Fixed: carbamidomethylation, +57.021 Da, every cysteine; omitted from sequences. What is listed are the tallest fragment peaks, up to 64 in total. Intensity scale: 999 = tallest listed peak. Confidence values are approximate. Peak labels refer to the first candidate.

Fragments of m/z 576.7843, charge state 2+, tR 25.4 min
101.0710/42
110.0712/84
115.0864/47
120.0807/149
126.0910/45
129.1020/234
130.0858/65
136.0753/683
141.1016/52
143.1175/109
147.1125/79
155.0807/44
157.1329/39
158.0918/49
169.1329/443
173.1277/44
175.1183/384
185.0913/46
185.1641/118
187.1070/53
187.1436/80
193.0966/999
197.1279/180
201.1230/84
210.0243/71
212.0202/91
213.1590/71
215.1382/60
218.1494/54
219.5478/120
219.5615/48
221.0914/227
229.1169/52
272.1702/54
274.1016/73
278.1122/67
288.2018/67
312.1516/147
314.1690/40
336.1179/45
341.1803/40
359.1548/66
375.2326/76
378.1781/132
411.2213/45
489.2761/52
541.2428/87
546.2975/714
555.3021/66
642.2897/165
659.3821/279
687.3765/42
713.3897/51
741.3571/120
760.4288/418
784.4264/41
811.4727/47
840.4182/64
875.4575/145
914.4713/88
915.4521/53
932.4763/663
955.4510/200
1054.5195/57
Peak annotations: 175.12 (y1 +R); 288.20 (y2 +L); 375.23 (y3 +S); 489.28 (y4 +N); 546.30 (y5 +G); 659.38 (y6 +L); 760.43 (y7 +T); 875.46 (y8 +D); 932.48 (y9 +G); 221.09 (b2 +GY); 278.11 (b3 +G); 158.09 (y1-NH3); 914.47 (y9-H2O); 915.45 (y9-NH3); 193.10 (a2); 173.13 (internal SL-CO); 187.14 (internal TL-CO); 197.13 (internal TL-H2O); 201.12 (internal SL); 215.14 (internal TL); 274.10 (internal GDT); 336.12 (internal YGD); 136.08 (immonium Y)
Call: GYGDTLGNSLR (confidence 0.99)
Molecular formula: C48H77N15O18 | Calculated mass: 1151.5571 Da | Matched intensity: 60% | Backbone bonds with an ion: 9 of 10 | Neutral mass: 1151.554 Da

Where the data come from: Cleavage enzyme: trypsin.